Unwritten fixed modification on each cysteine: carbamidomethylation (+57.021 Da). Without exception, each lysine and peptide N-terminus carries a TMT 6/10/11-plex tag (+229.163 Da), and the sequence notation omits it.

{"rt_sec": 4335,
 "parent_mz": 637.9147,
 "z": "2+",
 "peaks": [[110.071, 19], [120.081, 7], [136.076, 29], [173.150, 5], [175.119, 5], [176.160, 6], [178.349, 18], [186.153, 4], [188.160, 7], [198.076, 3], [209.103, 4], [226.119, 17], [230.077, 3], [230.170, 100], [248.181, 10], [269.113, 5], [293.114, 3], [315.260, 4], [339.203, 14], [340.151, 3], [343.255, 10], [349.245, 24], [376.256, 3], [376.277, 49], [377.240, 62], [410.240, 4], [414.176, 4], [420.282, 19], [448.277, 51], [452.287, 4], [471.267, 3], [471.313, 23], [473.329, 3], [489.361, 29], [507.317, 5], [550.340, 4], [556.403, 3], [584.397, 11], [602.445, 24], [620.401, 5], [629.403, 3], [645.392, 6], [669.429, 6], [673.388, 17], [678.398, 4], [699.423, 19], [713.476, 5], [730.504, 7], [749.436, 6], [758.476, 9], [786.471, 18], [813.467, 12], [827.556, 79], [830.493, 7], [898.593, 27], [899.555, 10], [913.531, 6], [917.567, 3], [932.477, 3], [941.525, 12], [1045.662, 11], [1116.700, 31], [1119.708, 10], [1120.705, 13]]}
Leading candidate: FAPQLLK
How sure: 99%
Modifications: only the fixed ones; Formula: C56[13C]8H105N11[15N]2O13; Theoretical neutral mass: 1273.8164 Da; Explained intensity: 63%; Cleavages seen: 6 of 6; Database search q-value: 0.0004; Termini: one end was not made by the enzyme; Order taken from the database: none
Peaks accounted for:
376.277,y1
489.361,y2
602.445,y3
730.504,y4
827.556,y5
898.593,y6
377.240,b1
448.277,b2
673.388,b4
786.471,b5
899.555,b6
713.476,y4-NH3
349.245,a1
420.282,a2
645.392,a4
758.476,a5
629.403,parent-NH3++
226.119,PQ internal
339.203,PQL internal
410.240,APQL internal
452.287,PQLL internal
120.081,imm. F
230.170,intact tag

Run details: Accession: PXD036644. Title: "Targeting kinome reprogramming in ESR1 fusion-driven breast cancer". The study covers Homo sapiens and Mus musculus. Proteins were cut into peptides with trypsin. Fragmentation: HCD; instrument: LTQ Orbitrap.